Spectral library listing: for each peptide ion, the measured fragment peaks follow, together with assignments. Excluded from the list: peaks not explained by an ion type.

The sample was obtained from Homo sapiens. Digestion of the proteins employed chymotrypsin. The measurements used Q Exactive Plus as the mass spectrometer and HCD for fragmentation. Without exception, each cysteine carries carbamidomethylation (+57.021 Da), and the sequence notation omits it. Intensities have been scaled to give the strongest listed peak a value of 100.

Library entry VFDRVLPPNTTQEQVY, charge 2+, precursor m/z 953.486
101.07   3 "imm(Q)"
120.08   3 "imm(F)"
136.08   2 "imm(Y)"
182.08   4 "y1"
200.14   2 "int(QV-CO)"
228.13   2 "int(QV)"
230.11   2 "int(TQ)"
240.10   3 "int(QE-H2O)"
258.11   5 "int(QE)"
281.15   4 "y2"
309.16   2 "int(PPN)"
339.17   2 "int(EQV-H2O)"
357.17   2 "int(EQV)"
368.16   2 "int(QEQ-H2O)"
369.26   2 "int(RVL)"
386.17   2 "int(QEQ)"
391.20   3 "y3-H2O"
409.21   1 "y3"
410.20   2 "int(PPNT)"
487.21   1 "int(TQEQ)"
511.25   2 "int(PPNTT)"
518.27   4 "b4"
570.31   2 "b10^2"
589.34   3 "a5"
611.83   2 "b11-H2O^2"
617.34   8 "b5"
675.86   2 "b12-H2O^2"
684.86   2 "b12^2"
702.43   17 "a6"
730.42   100 "b6"
749.39   5 "b13^2"
750.34   2 "y6-NH3"
813.42   4 "b14^2"
827.47   5 "b7"
854.42   2 "b15-NH3^2"
862.95   8 "b15^2"
1038.58   6 "b9"
1079.50   1 "y9"
1139.62   4 "b10"
1159.51   5 "y10-NH3"
1176.55   30 "y10"
1240.67   5 "b11"
1368.73   6 "b12"
1497.76   5 "b13"
ID confidence: 0.99

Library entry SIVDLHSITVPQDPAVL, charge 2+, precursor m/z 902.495
110.07   9 "imm(H)"
141.10   10 "int(PA-CO)"
169.10   38 "int(PA)"
171.11   5 "int(AV)"
173.13   6 "a2"
185.09   4 "int(DP-CO)"
197.13   3 "int(VP)"
198.12   3 "int(PQ-CO)"
201.12   8 "b2"
213.09   5 "int(DP)"
215.14   3 "int(IT)"
226.12   22 "int(PQ)"
231.17   12 "y2"
268.16   29 "int(PAV)"
284.12   23 "int(DPA)"
341.14   100 "int(PQD)"
383.19   17 "int(DPAV)"
399.26   40 "y4"
438.20   6 "int(PQDP)"
440.21   7 "int(VPQD)"
509.23   46 "int(PQDPA)"
514.28   10 "y5"
608.30   56 "int(PQDPAV)"
637.37   7 "a6"
665.36   18 "b6"
694.36   3 "b13-H2O^2"
721.39   3 "y7-H2O"
722.37   5 "y7-NH3"
734.38   9 "b7-H2O"
739.40   75 "y7"
751.90   4 "b14^2"
752.39   28 "b7"
778.41   4 "b15-H2O^2"
837.48   3 "a8"
838.47   4 "y8"
847.46   29 "b8-H2O"
865.48   24 "b8"
948.51   49 "b9-H2O"
966.52   21 "b9"
1037.60   5 "a10"
1047.58   93 "b10-H2O"
1065.59   43 "b10"
1290.71   6 "b12"
1405.73   15 "b13"
ID confidence: 0.99

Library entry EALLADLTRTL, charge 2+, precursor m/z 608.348
102.06   13 "a1"
132.10   21 "y1"
173.09   22 "a2"
183.08   11 "b2-H2O"
201.09   59 "b2"
215.14   14 "y2-H2O"
233.15   11 "y2"
296.16   9 "b3-H2O"
314.17   41 "b3"
389.25   6 "y3"
409.24   7 "b4-H2O"
490.30   23 "y4"
603.38   27 "y5"
718.41   50 "y6"
789.44   100 "y7"
ID confidence: 0.99

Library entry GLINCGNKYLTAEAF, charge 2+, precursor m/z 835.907
102.06   18 "imm(E)"
120.08   44 "imm(F)"
136.08   33 "imm(Y)"
143.12   21 "a2"
166.09   100 "y1"
171.11   26 "b2"
237.12   67 "y2"
272.12   27 "int(AEA)"
284.20   24 "b3"
302.13   35 "int(TAE)"
348.16   10 "y3-H2O"
366.17   7 "y3"
373.17   17 "int(TAEA)"
398.24   9 "b4"
445.18   8 "int(INCG)"
519.77   9 "y9-H2O^2"
558.27   13 "b5"
608.81   16 "b11-H2O^2"
609.30   17 "b11-NH3^2"
644.33   22 "b12-H2O^2"
653.34   10 "b12^2"
857.43   9 "b8"
1002.48   8 "b9-H2O"
1003.47   12 "b9-NH3"
1020.49   32 "b9"
1113.56   7 "y10"
1116.55   7 "b10-NH3"
1133.57   39 "b10"
1216.60   9 "b11-H2O"
1234.62   16 "b11"
1273.59   7 "y11"
1288.64   7 "b12-NH3"
1305.66   11 "b12"
1387.64   8 "y12"
1434.70   12 "b13"
ID confidence: 0.90

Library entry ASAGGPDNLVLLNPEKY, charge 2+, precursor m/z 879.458
131.08   6 "a2"
136.08   10 "imm(Y)"
141.07   7 "b2-H2O"
159.08   11 "b2"
182.08   5 "y1"
185.09   5 "int(PD-CO)"
186.09   4 "int(AGG)"
198.09   3 "int(SAG-H2O)"
199.11   5 "int(PE-CO)"
212.10   24 "b3-H2O"
213.09   6 "int(PD)"
216.10   5 "int(SAG)"
227.10   20 "int(PE)"
228.13   5 "int(NL)"
230.11   5 "b3"
240.13   11 "int(EK-H2O)"
258.14   3 "int(EK)"
270.11   4 "int(GPD)"
273.12   4 "int(SAGG)"
287.14   6 "b4"
310.18   40 "y2"
326.14   7 "b5-H2O"
327.13   12 "int(PDN)"
337.19   4 "int(PEK-H2O)"
341.14   8 "int(NPE)"
344.16   8 "b5"
355.20   45 "int(PEK)"
421.21   4 "y3-H2O"
439.22   7 "y3"
440.21   7 "int(PDNL)"
469.24   14 "int(NPEK)"
518.26   5 "y4-H2O"
536.27   100 "y4"
539.28   6 "int(PDNLV)"
556.23   4 "b7"
632.30   4 "y5-H2O"
633.29   6 "y5-NH3"
650.31   56 "y5"
670.27   4 "b8"
707.88   7 "y12^2"
763.40   24 "y6"
766.33   10 "b9-NH3"
783.36   12 "b9"
864.43   5 "b10-H2O"
865.41   9 "b10-NH3"
876.48   53 "y7"
882.43   7 "b10"
975.55   42 "y8"
977.50   5 "b11-H2O"
978.49   6 "b11-NH3"
995.51   6 "b11"
1088.64   13 "y9"
1090.58   4 "b12-H2O"
1091.58   4 "b12-NH3"
1108.59   6 "b12"
1202.68   9 "y10"
1414.76   22 "y12"
1471.78   9 "y13"
1528.80   9 "y14"
ID confidence: 0.99

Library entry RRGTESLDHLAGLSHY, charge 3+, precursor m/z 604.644
102.06   2 "imm(E)"
110.07   85 "imm(H)"
136.08   14 "imm(Y)"
157.11   2 "b2^2"
182.08   7 "y1"
197.10   6 "int(SH-CO)"
201.12   3 "int(SL)"
223.16   2 "int(HL-CO)"
225.10   8 "int(SH)"
242.15   2 "int(LAG)"
251.15   3 "int(HL)"
300.66   5 "b5^2"
301.13   5 "y2-H2O"
319.14   24 "y2"
344.18   2 "b6^2"
400.72   3 "b7^2"
406.17   7 "y3"
449.23   7 "y8^2"
458.24   100 "b8^2"
517.76   2 "b9-H2O^2"
518.25   6 "b9-NH3^2"
526.76   18 "b9^2"
574.80   3 "b10-NH3^2"
576.28   7 "y5"
583.31   11 "b10^2"
598.64   14 "precursor-H2O^3"
598.97   21 "precursor-NH3^3"
610.31   3 "b11-NH3^2"
618.83   7 "b11^2"
638.82   3 "b12-NH3^2"
694.87   2 "b13-H2O^2"
695.37   3 "b13-NH3^2"
703.88   18 "b13^2"
738.39   46 "b14-H2O^2"
747.39   32 "b14^2"
760.40   5 "y7"
806.92   2 "b15-H2O^2"
815.92   6 "b15^2"
879.44   2 "y8-H2O"
897.46   19 "y8"
915.46   12 "b8"
ID confidence: 0.99